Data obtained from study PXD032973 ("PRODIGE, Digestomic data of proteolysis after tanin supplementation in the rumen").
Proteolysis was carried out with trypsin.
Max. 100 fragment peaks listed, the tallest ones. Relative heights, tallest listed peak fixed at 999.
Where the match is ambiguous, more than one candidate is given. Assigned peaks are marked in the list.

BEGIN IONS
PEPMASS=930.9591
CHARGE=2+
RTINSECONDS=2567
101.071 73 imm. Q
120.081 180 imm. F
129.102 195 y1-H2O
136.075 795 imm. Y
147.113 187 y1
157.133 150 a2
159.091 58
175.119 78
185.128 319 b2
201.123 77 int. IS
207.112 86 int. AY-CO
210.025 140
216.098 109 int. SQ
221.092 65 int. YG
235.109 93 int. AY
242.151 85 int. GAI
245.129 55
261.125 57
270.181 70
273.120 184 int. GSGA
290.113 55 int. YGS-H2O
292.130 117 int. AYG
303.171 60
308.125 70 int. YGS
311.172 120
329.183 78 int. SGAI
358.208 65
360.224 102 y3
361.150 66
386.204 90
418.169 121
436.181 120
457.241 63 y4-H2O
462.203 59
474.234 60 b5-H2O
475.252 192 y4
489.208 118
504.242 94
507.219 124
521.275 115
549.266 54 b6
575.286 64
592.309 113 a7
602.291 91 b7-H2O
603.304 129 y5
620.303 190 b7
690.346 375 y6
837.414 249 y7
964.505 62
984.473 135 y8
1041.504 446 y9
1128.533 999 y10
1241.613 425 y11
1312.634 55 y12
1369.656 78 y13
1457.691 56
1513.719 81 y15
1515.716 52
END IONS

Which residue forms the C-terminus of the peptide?
Lysine (K)

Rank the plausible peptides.
IAYGSGAISGFFSQDNVK
Confidence in the match: 99%
Could also be: none found

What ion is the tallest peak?
The ion y10 accounts for m/z 1128.533: the last 10 residues (SGFFSQDNVK), charge 1+.

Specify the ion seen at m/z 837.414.
The m/z 837.414 peak is y7, meaning the last 7 residues (FSQDNVK), charge 1+.

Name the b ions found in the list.
b2, b6 and b7.